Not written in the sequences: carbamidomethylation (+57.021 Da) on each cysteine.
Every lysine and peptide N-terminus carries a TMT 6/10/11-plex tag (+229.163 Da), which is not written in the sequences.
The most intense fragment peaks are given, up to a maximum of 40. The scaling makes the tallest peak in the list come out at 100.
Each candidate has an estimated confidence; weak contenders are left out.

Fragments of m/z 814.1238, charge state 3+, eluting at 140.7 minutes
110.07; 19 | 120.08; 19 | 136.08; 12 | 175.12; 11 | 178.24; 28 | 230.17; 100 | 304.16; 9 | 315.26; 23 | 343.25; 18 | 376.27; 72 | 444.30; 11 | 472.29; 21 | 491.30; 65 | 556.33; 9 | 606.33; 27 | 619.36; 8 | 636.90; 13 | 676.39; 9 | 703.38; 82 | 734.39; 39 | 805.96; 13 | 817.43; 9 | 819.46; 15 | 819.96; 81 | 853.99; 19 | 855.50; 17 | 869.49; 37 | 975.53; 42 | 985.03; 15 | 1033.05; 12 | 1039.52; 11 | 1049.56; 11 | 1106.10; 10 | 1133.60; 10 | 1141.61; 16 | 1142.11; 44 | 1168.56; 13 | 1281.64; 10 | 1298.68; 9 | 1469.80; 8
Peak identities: {"F immonium": 120.08, "whole tag": 230.17, "a1": 315.26, "b1": 343.25, "y1": 376.27, "a2": 444.30, "b2": 472.29, "y2": 491.30, "y3": 606.33, "b3": 619.36, "y7^2": 636.90, "y4": 703.38, "b4": 734.39, "b5-H2O": 817.43, "b10^2": 819.96, "y11^2": 853.99, "b11^2": 869.49, "b13^2": 975.53, "y13^2": 985.03, "b14^2": 1033.05, "b7": 1039.52, "y14^2": 1049.56, "b8": 1168.56, "b9": 1281.64}
Putative peptide: IEFDTFGELKVPN[Deamidated]DK
ID confidence: confident
Lower-ranked matches: none close
PTMs: deamidation on N13; Molecular formula: C104[13C]12H181N20[15N]3O33; Monoisotopic mass: 2439.3506 Da; Mass error: -0.4 ppm; Cleavages seen: 12 of 14; Protein match: Fumarate hydratase, mitochondrial (FH, A0ABI7WHS5); Position in protein: 74-88; Stretches of unproven order: T5-G7

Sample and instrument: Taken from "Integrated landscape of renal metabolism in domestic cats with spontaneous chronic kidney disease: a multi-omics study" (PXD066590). This sample is of Felis catus origin. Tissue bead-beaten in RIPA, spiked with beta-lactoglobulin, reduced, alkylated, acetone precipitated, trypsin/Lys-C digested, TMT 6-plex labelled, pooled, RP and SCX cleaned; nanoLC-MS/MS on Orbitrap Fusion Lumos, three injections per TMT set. Recorded for this sample: material: kidney cortex. Proteolysis: trypsin. Which instrument? Orbitrap Fusion Lumos.